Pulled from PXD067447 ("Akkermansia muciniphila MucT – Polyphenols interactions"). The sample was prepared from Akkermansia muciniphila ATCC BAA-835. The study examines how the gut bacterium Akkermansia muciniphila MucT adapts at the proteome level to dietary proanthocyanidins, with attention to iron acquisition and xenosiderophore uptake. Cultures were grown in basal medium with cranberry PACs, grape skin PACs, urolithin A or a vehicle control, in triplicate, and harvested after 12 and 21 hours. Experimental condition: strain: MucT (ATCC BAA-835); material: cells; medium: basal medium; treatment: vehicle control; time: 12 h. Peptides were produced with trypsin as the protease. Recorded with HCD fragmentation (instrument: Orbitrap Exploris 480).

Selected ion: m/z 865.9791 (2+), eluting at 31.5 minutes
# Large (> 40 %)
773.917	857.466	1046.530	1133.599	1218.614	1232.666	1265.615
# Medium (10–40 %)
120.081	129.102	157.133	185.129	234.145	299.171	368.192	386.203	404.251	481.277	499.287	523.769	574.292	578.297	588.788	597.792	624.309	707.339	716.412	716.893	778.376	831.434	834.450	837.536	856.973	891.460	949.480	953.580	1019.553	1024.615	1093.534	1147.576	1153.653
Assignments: y2 at 234.145; y4 at 404.251; y5 at 578.297; y6 at 707.339; y7 at 778.376; y8 at 891.460; y9 at 1019.553; y10 at 1133.599; y11 at 1232.666; y13^2 at 716.893; y14^2 at 773.917; b2 at 185.129; b3 at 299.171; b4 at 386.203; b5 at 499.287; b9 at 953.580; b10 at 1024.615; b11 at 1153.653; y1-18 at 129.102; b4-18 at 368.192; b5-18 at 481.277; a2 at 157.133; parent-18^2 at 856.973; parent-17^2 at 857.466
Suggested sequence: AINSLVNKLAEC[Propionamide]GLSK - fairly high, 90%
Modifications: propionamide on C12 | Precursor error: +2.3 ppm | Cleavages seen: 12 of 15 | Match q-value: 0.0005 | Protein: Uncharacterized protein (Amuc_1100, B2UR41) | Position in protein: 156-171 | Observed mass: 1729.944 Da